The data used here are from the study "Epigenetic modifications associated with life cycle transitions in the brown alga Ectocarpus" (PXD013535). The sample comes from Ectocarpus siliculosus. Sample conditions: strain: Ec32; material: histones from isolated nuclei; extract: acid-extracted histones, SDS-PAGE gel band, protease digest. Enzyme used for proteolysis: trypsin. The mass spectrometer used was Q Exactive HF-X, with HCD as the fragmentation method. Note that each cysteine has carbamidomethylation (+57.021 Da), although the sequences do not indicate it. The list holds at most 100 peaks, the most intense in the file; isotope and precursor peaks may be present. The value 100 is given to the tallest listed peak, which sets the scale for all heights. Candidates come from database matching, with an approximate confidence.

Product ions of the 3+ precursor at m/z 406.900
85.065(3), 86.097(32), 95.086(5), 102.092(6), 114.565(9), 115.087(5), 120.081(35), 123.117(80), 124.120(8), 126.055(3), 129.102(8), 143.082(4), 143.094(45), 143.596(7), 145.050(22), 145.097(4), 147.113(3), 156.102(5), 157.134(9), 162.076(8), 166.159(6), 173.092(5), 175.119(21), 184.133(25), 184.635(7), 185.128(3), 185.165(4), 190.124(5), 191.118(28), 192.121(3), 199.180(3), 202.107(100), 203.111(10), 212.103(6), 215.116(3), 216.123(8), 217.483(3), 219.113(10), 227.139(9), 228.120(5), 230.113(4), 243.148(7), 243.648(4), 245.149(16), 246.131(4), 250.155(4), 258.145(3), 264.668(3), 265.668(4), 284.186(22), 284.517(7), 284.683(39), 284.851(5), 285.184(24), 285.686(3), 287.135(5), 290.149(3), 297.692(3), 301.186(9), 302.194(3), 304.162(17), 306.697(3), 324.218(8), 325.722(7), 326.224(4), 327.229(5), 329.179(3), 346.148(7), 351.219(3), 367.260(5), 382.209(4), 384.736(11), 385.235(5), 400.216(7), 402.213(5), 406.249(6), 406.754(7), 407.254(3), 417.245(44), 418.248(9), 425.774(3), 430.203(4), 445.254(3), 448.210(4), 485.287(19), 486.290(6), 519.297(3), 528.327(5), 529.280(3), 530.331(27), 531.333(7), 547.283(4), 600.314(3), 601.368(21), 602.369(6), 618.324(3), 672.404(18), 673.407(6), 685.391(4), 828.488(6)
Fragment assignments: imm L/I 86.10, imm F 120.08, y1 175.12, a2 191.12, a2 13C 192.12, int(ATG-H2O) 212.10, b2 219.11, int(ATG) 230.11, int(TGV) 258.15, y4 2+ 265.67, y2-NH3 287.14, b3 290.15, y5 2+ 301.19, y2 304.16, int(ATGV) 329.18, y3-NH3 400.22, y3 417.25, y3 13C 418.25, b5-H2O 430.20, b6-H2O 529.28, y4 530.33, y4 13C 531.33, b6 547.28, b7-H2O 600.31, y5 601.37, y5 13C 602.37, b7 618.32, y6 672.40, y6 13C 673.41, y8 828.49
Sequences that fit: {"AFATGVAALLER": 0.99}
Modified residues: none | Calculated mass: 1217.6768 Da | Cleavages seen: 9 of 11 | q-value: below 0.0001 | Source protein: Chalcone Isomerase (CHI, D7FP06) | Position in protein: 221-232 | Organism: Ectocarpus siliculosus | Order not shown by the fragments: A1-F2, G5-V6